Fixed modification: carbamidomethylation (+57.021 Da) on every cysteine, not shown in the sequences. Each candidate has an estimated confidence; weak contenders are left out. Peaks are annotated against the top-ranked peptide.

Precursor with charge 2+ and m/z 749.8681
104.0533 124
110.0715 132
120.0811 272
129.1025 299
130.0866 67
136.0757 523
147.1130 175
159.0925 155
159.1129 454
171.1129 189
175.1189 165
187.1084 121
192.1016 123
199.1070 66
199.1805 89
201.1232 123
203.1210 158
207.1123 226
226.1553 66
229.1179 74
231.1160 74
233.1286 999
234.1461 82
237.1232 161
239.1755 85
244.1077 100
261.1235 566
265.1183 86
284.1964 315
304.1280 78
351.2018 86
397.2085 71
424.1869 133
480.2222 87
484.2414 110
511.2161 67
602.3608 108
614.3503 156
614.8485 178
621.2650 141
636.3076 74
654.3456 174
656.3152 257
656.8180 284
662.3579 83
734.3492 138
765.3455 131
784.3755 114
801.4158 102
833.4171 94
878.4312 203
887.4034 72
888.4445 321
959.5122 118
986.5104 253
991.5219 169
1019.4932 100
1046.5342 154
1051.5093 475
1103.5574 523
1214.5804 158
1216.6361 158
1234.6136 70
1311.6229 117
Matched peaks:
ion	m/z
y(1) +K	147.1130
y(3) +FG	351.2018
y(6) +NGN	636.3076
y(7) +E	765.3455
y(8) +L	878.4312
y(9) +L	991.5219
y(11) +GW	1234.6136
b(2) +YT	265.1183
y(1)-H2O	129.1025
y(1)-NH3	130.0866
y(2)-NH3	187.1084
b(3)-H2O	304.1280
a(2)	237.1232
imm F	120.0811
imm Y	136.0757
imm W	159.0925
Peptide: YTGWLLENGNFGK (confidence 98%)
Mass error: -2.4 ppm
Matched intensity: 23%
Species: Nematostella vectensis
Measured neutral mass: 1497.722 Da
Further peaks fit a co-eluting peptide: SVPYYSFGLSYSK (2+), giving y(2) 234.1461, y(3) 397.2085, y(4) 484.2414, y(6) 654.3456, y(7) 801.4158, y(8) 888.4445, y(9) 1051.5093, y(11) 1311.6229

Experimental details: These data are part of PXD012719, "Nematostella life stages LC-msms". The sample was prepared from Nematostella vectensis. Proteins were proteolysed with trypsin. Peptides were fragmented with HCD and the spectra were recorded on Q Exactive.